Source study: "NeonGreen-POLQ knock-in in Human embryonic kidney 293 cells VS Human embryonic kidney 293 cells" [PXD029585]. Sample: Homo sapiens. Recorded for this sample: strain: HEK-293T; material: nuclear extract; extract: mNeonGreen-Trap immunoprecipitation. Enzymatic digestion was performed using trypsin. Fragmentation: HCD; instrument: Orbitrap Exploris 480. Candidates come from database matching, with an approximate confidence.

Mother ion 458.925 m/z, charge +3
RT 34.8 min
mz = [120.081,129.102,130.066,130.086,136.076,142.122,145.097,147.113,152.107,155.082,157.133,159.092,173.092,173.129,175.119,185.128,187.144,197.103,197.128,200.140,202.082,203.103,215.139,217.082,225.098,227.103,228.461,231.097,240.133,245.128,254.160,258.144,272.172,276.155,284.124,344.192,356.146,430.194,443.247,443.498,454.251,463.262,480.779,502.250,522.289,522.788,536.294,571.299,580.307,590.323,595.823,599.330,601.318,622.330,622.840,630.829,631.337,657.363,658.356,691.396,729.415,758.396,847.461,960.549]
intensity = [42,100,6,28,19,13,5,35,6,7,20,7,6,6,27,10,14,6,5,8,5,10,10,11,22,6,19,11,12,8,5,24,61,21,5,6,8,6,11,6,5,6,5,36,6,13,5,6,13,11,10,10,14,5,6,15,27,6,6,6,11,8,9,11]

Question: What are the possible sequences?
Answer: {"LATELEKWKEK": "99%"}

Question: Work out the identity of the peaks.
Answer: 129.102 is y1-H2O, 147.113 is y1, 130.086 is y1-NH3, 631.337 is y10²⁺, 258.144 is y2-H2O, 276.155 is y2, 157.133 is a2, 960.549 is y7, 590.323 is y4, 185.128 is b2, 595.823 is y9²⁺, 847.461 is y6, 159.092 is imm. W, 130.066 is y2-NH3²⁺, 622.330 is y10-H2O²⁺, 536.294 is y8-H2O²⁺, 480.779 is y7²⁺

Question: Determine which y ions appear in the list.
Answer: y1, y2, y4, y6, y7, y9 and y10.

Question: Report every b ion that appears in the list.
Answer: b2.

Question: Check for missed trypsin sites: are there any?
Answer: 2 in total, after K7 and K9.

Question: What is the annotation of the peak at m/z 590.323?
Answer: The ion y4 gives the peak at m/z 590.323; it corresponds to the last 4 residues (WKEK), charge 1+.